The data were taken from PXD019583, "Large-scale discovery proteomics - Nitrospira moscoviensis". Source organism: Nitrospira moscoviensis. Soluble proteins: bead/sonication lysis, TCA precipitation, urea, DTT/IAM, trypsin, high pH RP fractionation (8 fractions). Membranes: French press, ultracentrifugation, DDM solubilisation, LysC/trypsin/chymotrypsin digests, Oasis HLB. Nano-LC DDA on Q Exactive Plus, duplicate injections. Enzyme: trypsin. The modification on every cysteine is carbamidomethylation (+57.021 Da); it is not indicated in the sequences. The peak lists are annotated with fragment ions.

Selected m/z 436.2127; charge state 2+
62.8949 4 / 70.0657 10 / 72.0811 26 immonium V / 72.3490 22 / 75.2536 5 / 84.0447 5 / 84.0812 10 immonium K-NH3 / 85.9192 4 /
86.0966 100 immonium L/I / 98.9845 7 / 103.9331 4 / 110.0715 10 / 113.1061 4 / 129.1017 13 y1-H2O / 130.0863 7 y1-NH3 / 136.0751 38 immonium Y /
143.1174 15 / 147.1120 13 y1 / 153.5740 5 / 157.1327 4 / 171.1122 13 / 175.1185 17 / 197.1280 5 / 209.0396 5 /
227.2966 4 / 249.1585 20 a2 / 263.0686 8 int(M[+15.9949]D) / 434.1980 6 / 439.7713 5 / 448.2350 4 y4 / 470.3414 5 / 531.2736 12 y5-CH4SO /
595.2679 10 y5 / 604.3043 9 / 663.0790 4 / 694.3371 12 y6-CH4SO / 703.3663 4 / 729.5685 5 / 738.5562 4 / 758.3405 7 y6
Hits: {"LYM[+15.9949]DSVK": "confident"}
Modified residues: oxidation on M3; Precursor mass error: -5.6 ppm; Share of listed intensity explained: 60%; From protein: Glutathionylspermidine synthase pre-ATP-grasp-like domain-containing protein (NITMOv2_4077, A0A0K2GHR0); Protein positions: 85-91; Order not fixed by the main ion series: D4-V6